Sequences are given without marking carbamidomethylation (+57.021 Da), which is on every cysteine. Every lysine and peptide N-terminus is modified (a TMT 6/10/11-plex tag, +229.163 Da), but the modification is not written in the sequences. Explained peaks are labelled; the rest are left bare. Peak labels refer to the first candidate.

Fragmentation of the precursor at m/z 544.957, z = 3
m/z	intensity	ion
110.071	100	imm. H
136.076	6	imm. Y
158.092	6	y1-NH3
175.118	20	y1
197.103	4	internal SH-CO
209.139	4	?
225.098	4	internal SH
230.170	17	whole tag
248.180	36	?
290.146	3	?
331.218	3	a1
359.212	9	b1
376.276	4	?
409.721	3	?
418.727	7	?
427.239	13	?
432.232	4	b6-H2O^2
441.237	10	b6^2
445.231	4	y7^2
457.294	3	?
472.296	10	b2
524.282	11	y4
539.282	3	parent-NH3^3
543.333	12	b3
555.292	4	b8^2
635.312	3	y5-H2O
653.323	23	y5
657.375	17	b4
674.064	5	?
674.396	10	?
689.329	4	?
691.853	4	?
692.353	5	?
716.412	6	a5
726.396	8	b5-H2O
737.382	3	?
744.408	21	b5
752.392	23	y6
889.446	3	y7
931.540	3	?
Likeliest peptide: EIANSHVEYSVR
Confidence: firm, 99%
Elemental formula: C68[13C]4H114N19[15N]O23; Matched intensity: 76%; Cleavages seen: 9 of 11; Taxon: Bos taurus; Precursor neutral mass: 1631.849 Da; Termini: one end was not made by the enzyme; Residues whose order the peaks leave open: Y9-V11

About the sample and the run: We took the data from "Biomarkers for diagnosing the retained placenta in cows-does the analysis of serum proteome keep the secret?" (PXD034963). Source species: Bos taurus. Conditions of this sample: material: serum; time: 12-24 h after calving; mixed groups: retained placenta and physiologic puerperium samples plus pooled internal standard. Protease for the digest: trypsin. The mass spectrometer used for acquisition was Q Exactive.